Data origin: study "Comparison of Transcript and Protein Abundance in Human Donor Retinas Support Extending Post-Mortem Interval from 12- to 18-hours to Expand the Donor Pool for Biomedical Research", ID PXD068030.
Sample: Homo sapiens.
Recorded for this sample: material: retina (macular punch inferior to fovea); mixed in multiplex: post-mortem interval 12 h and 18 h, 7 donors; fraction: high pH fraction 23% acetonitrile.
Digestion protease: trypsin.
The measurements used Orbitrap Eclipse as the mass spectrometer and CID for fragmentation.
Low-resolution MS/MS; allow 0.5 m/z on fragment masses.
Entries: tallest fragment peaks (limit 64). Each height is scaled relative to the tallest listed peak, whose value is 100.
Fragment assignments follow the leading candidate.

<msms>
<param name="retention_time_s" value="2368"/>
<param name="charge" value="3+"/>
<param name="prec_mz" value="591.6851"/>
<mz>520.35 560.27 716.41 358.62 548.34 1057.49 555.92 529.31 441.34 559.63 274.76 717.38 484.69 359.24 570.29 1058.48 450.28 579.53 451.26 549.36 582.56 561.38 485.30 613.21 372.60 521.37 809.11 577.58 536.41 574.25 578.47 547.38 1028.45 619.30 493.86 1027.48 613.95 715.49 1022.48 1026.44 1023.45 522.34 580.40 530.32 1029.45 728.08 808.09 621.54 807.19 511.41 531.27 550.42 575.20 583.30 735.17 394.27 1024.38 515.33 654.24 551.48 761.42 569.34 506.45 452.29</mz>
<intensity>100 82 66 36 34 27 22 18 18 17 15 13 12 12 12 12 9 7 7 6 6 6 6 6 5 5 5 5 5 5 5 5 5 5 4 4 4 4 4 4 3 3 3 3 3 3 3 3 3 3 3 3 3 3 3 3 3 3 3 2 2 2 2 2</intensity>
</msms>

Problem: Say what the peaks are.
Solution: 274.76 y2^2+, 358.62 y4^2+, 394.27 y5^2+, 441.34 b5-H2O^2+, 450.28 b5^2+, 484.69 b6-H2O^2+, 493.86 b6^2+, 520.35 b7-H2O^2+, 529.31 b7^2+, 548.34 y2, 549.36 y2 13C, 619.30 y3, 716.41 y4, 717.38 y4 13C, 1057.49 b7, 1058.48 b7 13C

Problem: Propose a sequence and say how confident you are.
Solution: [Acetyl]-PEPTK[TMTpro]SAPAPK[TMTpro] [99%]

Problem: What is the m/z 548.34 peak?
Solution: At m/z 548.34: y2, corresponding to the last 2 residues (PK), charge 1+.